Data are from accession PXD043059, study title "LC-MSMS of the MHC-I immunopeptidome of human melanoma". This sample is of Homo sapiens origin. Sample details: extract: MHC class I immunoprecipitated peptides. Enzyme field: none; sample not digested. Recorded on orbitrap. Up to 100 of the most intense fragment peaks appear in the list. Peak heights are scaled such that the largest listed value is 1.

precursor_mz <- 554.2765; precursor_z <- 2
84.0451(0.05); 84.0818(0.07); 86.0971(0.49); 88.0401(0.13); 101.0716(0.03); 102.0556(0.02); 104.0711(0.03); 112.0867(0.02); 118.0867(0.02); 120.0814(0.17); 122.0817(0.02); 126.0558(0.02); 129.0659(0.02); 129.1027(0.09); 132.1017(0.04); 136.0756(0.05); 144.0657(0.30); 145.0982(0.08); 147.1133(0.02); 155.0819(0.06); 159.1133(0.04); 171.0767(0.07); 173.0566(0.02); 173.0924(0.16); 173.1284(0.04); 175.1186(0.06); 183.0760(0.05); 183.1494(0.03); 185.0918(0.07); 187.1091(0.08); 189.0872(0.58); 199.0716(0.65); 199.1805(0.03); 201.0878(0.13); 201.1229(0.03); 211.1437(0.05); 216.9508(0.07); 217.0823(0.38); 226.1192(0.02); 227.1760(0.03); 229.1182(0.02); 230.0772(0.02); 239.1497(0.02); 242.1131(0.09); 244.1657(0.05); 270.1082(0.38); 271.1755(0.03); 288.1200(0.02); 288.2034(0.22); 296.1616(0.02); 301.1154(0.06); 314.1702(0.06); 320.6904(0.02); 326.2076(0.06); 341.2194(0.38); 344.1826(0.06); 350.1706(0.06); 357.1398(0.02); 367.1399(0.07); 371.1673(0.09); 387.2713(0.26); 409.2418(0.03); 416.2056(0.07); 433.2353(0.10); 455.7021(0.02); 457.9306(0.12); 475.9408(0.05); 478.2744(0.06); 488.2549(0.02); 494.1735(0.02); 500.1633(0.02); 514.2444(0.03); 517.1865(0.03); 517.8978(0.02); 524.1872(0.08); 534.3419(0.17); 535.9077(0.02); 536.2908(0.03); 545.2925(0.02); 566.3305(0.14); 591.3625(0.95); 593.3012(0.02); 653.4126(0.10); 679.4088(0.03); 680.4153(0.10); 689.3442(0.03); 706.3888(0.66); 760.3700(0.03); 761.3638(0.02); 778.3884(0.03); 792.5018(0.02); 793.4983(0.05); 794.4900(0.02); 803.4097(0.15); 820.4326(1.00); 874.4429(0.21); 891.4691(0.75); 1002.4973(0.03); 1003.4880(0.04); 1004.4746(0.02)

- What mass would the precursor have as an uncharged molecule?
  1106.538 Da; that is (m/z − 1.00728) times 2.

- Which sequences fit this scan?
  DTANDGFVRL, confident, 99%

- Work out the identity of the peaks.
  86.0971 (L/I immonium), 88.0401 (a1), 112.0867 (R-NH3 immonium), 120.0814 (F immonium), 132.1017 (y1), 145.0982 (int. TA-CO), 155.0819 (int. TA-H2O), 173.0566 (int. DG), 173.0924 (int. TA), 189.0872 (a2), 199.0716 (b2-H2O), 217.0823 (b2), 230.0772 (int. ND), 270.1082 (b3-H2O), 271.1755 (y2-NH3), 288.1200 (b3), 288.2034 (y2), 301.1154 (int. AND), 387.2713 (y3), 500.1633 (b5-NH3), 517.1865 (b5), 534.3419 (y4), 591.3625 (y5), 706.3888 (y6), 803.4097 (y7-NH3), 820.4326 (y7), 874.4429 (y8-NH3), 891.4691 (y8)